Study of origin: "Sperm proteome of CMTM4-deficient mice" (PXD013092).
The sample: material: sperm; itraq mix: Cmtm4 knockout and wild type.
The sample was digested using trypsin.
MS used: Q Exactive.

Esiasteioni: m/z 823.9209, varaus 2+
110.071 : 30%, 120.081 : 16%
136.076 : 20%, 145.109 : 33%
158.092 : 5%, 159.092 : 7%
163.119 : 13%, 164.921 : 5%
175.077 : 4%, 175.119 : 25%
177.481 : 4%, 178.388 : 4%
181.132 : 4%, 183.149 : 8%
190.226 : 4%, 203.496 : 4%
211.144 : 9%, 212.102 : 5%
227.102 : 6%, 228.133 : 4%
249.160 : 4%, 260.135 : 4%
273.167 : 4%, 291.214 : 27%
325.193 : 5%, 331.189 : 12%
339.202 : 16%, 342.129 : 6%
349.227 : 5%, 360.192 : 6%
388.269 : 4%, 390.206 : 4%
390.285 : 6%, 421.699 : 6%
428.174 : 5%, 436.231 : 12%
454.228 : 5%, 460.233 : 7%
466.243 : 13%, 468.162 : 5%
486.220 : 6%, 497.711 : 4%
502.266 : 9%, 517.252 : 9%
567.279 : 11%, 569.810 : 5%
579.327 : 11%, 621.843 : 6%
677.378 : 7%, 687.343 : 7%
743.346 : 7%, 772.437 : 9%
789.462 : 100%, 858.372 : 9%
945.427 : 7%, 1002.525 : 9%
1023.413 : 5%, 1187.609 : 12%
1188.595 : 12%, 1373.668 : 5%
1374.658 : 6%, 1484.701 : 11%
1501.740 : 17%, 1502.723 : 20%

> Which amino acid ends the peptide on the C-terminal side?
Arginine (R)

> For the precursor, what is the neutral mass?
In daltons, 1645.827, from (m/z − 1.00728) × 2.

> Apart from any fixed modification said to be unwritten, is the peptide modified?
Yes, the peptide carries an iTRAQ 4-plex tag on the N-terminus.

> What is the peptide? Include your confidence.
(itraq4)-WEGPEDPLQYLR, probability 99%

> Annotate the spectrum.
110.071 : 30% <unassigned>, 120.081 : 16% <unassigned>
136.076 : 20% <immonium Y>, 145.109 : 33% <tag ion>
158.092 : 5% <y1-NH3>, 159.092 : 7% <immonium W>
163.119 : 13% <unassigned>, 164.921 : 5% <unassigned>
175.077 : 4% <unassigned>, 175.119 : 25% <y1>
177.481 : 4% <unassigned>, 178.388 : 4% <unassigned>
181.132 : 4% <unassigned>, 183.149 : 8% <unassigned>
190.226 : 4% <unassigned>, 203.496 : 4% <unassigned>
211.144 : 9% <unassigned>, 212.102 : 5% <unassigned>
227.102 : 6% <unassigned>, 228.133 : 4% <unassigned>
249.160 : 4% <unassigned>, 260.135 : 4% <unassigned>
273.167 : 4% <unassigned>, 291.214 : 27% <unassigned>
325.193 : 5% <unassigned>, 331.189 : 12% <b1>
339.202 : 16% <int. PLQ>, 342.129 : 6% <int. PED>
349.227 : 5% <unassigned>, 360.192 : 6% <unassigned>
388.269 : 4% <unassigned>, 390.206 : 4% <unassigned>
390.285 : 6% <unassigned>, 421.699 : 6% <unassigned>
428.174 : 5% <unassigned>, 436.231 : 12% <unassigned>
454.228 : 5% <int. DPLQ>, 460.233 : 7% <b2>
466.243 : 13% <unassigned>, 468.162 : 5% <unassigned>
486.220 : 6% <unassigned>, 497.711 : 4% <unassigned>
502.266 : 9% <int. PLQY>, 517.252 : 9% <b3>
567.279 : 11% <unassigned>, 569.810 : 5% <unassigned>
579.327 : 11% <y4>, 621.843 : 6% <unassigned>
677.378 : 7% <unassigned>, 687.343 : 7% <unassigned>
743.346 : 7% <b5>, 772.437 : 9% <y6-NH3>
789.462 : 100% <y6>, 858.372 : 9% <b6>
945.427 : 7% <unassigned>, 1002.525 : 9% <unassigned>
1023.413 : 5% <unassigned>, 1187.609 : 12% <y10>
1188.595 : 12% <unassigned>, 1373.668 : 5% <unassigned>
1374.658 : 6% <unassigned>, 1484.701 : 11% <unassigned>
1501.740 : 17% <unassigned>, 1502.723 : 20% <unassigned>

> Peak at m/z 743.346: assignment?
The identity of the m/z 743.346 peak is b5: the first 5 residues (WEGPE), charge 1+.